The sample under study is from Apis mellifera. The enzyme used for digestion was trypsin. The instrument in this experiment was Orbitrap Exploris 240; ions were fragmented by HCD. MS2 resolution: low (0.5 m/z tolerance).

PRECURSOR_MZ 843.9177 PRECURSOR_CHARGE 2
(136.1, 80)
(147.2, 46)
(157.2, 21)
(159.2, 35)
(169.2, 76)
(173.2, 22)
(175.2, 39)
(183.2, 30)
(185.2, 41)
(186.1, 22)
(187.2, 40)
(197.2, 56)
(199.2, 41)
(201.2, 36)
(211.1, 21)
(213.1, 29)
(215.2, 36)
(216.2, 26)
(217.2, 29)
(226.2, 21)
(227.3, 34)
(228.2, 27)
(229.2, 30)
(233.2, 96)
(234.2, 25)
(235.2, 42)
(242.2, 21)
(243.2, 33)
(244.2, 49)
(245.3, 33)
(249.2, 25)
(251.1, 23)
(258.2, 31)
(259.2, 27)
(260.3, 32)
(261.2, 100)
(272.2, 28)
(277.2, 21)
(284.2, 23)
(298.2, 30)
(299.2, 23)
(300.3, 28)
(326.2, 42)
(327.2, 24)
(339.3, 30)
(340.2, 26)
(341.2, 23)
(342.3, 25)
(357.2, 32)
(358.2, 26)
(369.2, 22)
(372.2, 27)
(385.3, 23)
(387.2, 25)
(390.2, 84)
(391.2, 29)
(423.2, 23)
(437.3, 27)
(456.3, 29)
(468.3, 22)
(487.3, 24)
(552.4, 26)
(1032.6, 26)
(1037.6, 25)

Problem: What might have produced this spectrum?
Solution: M(+15.99)LEFLEVQEEYIK
How sure: 0.99

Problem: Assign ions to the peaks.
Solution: 147.2 = y1+; 260.3 = y2+; 423.2 = y3+; 552.4 = y4+; 1037.6 = y8+; 261.2 = b2+; 390.2 = b3+; 242.2 = y2-H2O+; 243.2 = b2-H2O+; 372.2 = b3-H2O+; 233.2 = a2+; 136.1 = immonium Y; 391.2 = b3+ isotope

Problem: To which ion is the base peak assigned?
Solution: The m/z 261.2 peak is b2+, meaning the first 2 residues (ML), charge 1+.

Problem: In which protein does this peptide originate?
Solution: 26S proteasome regulatory subunit 6B (LOC410026, A0A7M7GBG3), residues 47 to 59.